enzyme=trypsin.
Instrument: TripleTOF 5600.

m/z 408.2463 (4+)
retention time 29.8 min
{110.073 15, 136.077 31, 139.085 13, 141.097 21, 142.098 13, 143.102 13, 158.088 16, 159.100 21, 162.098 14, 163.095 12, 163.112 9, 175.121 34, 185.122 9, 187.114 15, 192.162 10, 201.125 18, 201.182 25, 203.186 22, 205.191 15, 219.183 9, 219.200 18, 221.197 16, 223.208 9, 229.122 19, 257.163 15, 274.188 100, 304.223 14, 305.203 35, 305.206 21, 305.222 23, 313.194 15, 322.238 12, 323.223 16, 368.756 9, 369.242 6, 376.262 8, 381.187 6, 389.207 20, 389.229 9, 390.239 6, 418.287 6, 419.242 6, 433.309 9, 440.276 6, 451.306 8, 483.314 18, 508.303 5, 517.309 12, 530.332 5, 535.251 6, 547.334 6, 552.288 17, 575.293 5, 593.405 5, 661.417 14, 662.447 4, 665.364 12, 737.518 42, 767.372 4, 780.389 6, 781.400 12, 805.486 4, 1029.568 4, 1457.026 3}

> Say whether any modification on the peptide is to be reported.
Yes, modified as follows: an iTRAQ 8-plex tag on the N-terminus and an iTRAQ 8-plex tag on K1.

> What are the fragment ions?
ion	m/z
y1 +R	175.12
y2 +V	274.19
y3 +D	389.21
y4 +Y	552.29
y5 +L	665.36
y6 +D	780.39
b1 +[+304.2054]-K[+304.2054]	737.52
b3^2+ +ID	483.31
y2-NH3	257.16
y4-NH3	535.25
Imm-Y	136.08

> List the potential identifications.
[+304.2054]-K[+304.2054]IDLYDVR, confident

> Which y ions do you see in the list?
y1, y2, y3, y4, y5 and y6.

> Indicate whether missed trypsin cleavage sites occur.
The number of missed sites is 1: after K1.